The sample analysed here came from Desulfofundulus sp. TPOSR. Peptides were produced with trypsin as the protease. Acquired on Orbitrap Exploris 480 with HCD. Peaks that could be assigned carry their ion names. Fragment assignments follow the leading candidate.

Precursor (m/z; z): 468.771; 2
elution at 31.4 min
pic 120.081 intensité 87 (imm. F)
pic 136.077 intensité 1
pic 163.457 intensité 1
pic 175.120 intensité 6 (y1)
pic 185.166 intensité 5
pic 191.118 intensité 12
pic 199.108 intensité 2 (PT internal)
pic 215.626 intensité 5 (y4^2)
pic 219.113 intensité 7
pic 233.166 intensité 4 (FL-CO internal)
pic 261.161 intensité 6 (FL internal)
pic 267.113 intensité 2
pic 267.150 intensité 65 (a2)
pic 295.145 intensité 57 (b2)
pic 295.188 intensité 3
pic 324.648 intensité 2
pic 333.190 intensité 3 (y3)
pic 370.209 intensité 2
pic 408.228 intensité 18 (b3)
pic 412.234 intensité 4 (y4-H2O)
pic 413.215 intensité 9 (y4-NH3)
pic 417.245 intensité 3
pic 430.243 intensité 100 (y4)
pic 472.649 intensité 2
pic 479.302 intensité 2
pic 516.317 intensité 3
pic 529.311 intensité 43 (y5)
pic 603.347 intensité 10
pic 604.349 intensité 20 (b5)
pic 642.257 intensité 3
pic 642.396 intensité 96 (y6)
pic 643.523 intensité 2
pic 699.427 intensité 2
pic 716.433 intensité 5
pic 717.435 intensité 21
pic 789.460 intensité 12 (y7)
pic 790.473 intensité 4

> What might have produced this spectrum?
FFLVPTGR
Conf.: 0.99
Not ruled out: nothing close

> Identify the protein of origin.
Putative heme d1 biosynthesis radical SAM protein NirJ2 (nirJ2, A0A6N7IMY8, Desulfofundulus thermobenzoicus), residues 173 to 180 (not unique: other genes encoding it, 1).

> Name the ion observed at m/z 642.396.
That's y6 at m/z 642.396, in other words the last 6 residues (LVPTGR), charge 1+.

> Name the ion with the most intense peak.
At m/z 430.243 the ion is y4, which denotes the last 4 residues (PTGR), charge 1+.